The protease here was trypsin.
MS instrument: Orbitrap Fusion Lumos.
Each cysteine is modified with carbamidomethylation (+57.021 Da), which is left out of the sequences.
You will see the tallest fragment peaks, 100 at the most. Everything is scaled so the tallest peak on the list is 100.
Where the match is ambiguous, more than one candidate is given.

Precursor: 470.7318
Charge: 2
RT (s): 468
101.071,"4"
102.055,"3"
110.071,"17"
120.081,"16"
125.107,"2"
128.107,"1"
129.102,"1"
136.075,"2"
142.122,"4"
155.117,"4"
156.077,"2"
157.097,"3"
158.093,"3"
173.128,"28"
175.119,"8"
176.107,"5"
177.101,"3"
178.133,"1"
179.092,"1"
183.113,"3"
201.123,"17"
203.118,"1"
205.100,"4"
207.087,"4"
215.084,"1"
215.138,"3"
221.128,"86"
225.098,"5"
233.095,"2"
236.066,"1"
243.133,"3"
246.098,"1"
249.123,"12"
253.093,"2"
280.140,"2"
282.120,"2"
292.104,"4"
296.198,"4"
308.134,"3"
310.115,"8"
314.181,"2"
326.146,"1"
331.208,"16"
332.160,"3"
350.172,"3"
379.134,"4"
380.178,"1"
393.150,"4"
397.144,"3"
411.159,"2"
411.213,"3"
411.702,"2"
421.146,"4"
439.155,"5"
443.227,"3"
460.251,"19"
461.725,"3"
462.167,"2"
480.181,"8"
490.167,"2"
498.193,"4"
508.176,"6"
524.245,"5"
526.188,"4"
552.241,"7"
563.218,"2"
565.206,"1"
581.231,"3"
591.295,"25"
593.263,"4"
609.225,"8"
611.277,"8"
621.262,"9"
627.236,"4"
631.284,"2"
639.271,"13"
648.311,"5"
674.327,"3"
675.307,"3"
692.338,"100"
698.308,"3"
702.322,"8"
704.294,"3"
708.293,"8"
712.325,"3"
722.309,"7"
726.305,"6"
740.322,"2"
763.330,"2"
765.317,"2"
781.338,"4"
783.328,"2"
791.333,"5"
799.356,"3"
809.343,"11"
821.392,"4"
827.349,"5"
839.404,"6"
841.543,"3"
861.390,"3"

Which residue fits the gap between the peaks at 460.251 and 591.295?
The match is methionine (M): gap 131.044, residue mass 131.040.

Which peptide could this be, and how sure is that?
TFTMEGVR [confident]

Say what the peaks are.
175.119 = y(1), 331.208 = y(3), 460.251 = y(4), 591.295 = y(5), 692.338 = y(6), 839.404 = y(7), 249.123 = b(2), 350.172 = b(3), 158.093 = y(1)-17, 314.181 = y(3)-17, 443.227 = y(4)-17, 674.327 = y(6)-18, 675.307 = y(6)-17, 821.392 = y(7)-18, 332.160 = b(3)-18, 221.128 = a(2), 461.725 = prec-18(2+), 129.102 = int. GV-28, 157.097 = int. GV, 205.100 = int. TM-28, 215.084 = int. TM-18, 233.095 = int. TM, 102.055 = E immonium, 120.081 = F immonium

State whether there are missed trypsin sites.
No site was missed.